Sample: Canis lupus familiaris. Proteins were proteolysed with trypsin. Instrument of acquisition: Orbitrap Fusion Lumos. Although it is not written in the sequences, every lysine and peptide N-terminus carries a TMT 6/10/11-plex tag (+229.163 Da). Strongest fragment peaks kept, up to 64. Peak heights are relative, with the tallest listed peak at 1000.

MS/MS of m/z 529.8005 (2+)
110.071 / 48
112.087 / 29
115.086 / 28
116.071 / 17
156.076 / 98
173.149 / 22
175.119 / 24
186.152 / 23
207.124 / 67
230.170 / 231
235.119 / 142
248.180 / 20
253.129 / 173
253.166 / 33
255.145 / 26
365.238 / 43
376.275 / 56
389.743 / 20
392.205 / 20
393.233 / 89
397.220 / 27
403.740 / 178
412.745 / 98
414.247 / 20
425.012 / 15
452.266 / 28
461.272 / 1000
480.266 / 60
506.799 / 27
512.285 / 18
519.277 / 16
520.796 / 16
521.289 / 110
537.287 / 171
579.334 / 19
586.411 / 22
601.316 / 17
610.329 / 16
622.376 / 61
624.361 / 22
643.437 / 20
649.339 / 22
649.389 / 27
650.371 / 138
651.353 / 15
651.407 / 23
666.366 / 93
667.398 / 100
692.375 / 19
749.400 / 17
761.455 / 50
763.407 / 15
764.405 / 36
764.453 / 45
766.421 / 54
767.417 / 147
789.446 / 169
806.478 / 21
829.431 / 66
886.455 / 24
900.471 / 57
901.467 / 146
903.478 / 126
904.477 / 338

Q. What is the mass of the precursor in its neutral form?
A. (m/z − 1.00728) × 2 = 1057.586 Da.

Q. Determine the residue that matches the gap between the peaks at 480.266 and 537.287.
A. With a residue mass of 57.021, glycine (G) matches the gap of 57.021.

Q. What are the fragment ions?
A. [(156.08, "y1"), (253.13, "y2"), (579.33, "y5"), (666.37, "y6"), (393.23, "b1"), (480.27, "b2"), (537.29, "b3"), (650.37, "b4"), (806.48, "b5"), (403.74, "b5++"), (452.27, "b6++"), (235.12, "y2-H2O"), (392.21, "y3-NH3"), (649.34, "y6-NH3"), (519.28, "b3-H2O"), (789.45, "b5-NH3"), (365.24, "a1"), (622.38, "a4"), (520.80, "parent-H2O++"), (521.29, "parent-NH3++"), (414.25, "internal-SGLR"), (110.07, "Imm-H"), (112.09, "Imm-R-NH3"), (230.17, "tag ion")]

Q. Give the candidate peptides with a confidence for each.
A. YSGLRPH, 98%

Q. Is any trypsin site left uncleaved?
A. No site was missed.

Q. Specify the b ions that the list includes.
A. b1, b2, b3, b4, b5 and b6.